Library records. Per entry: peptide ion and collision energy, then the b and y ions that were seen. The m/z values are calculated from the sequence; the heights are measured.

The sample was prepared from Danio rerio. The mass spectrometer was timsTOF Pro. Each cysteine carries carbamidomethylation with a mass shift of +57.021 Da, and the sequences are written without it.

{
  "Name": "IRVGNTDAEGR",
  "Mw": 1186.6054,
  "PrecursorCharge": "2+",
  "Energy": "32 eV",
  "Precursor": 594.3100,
  "mz_array": [232.140,270.192,361.183,369.261,432.220,540.325,641.373,648.295,756.400,819.359,918.428,956.480,1013.501],
  "intensity_array": [31,65,43,46,72,100,41,29,56,71,46,26,60],
  "ion": ["y2","b2","y3","b3","y4","b5","b6","y6","b7","y8","y9","b9","b10"]
}

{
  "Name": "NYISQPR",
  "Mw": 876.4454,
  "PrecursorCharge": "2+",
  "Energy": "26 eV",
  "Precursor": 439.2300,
  "mz_array": [272.172,278.114,391.198,400.230,487.262,600.346,763.410],
  "intensity_array": [31,30,15,25,100,54,6],
  "ion": ["y2","b2","b3","y3","y4","y5","y6"]
}

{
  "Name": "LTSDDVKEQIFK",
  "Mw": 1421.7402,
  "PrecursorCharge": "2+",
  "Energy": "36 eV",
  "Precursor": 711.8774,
  "mz_array": [215.139,294.181,407.265,417.198,532.225,535.324,631.293,664.366,759.388,792.461,888.431,891.530,1006.557,1016.490,1121.584,1129.573,1208.616,1276.642,1309.663],
  "intensity_array": [11,75,28,20,72,54,20,70,21,100,28,67,14,31,16,18,10,3,3],
  "ion": ["b2","y2","y3","b4","b5","y4","b6","y5","b7","y6","b8","y7","y8","b9","y9","b10","y10","b11","y11"]
}

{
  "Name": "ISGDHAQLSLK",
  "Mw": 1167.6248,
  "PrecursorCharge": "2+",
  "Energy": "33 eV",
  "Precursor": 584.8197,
  "mz_array": [258.145,260.197,347.229,373.172,460.313,510.231,581.268,588.372,659.409,709.326,796.468,822.410,909.442,911.495,968.516,1022.527,1055.548],
  "intensity_array": [54,47,100,14,50,63,41,47,81,88,14,29,36,6,7,35,32],
  "ion": ["b3","y2","y3","b4","y4","b5","b6","y5","y6","b7","y7","b8","b9","y8","y9","b10","y10"]
}

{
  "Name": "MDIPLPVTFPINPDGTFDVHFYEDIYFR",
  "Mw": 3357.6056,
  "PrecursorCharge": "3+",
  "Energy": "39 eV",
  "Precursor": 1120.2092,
  "mz_array": [247.075,360.159,457.212,485.251,570.296,766.417,867.464,904.918,1010.957,1014.533,1067.979,1124.521,1152.536,1173.047,1246.582,1297.105,1346.640,1395.166,1451.708],
  "intensity_array": [45,37,11,13,54,18,24,100,13,38,36,12,11,33,9,13,22,9,11],
  "ion": ["b2","b3","b4","y3","b5","b7","b8","y14++","y16++","b9","y17++","y18++","y8","y19++","y20++","y21++","y22++","y23++","y24++"]
}

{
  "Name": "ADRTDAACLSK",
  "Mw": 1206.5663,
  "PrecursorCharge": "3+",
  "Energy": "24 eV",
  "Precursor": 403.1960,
  "mz_array": [234.145,254.133,280.127,289.652,343.172,347.229,431.180,444.220,507.260,511.258,531.238,559.247,568.772,578.297,630.284,649.334,701.321,764.361,861.352],
  "intensity_array": [18,23,34,66,28,31,30,20,48,40,6,100,16,11,41,19,15,13,24],
  "ion": ["y2","y4++","b5++","y5++","b3","y3","b8++","b4","y4","y9++","b10++","b5","y10++","y5","b6","y6","b7","y7","b8"]
}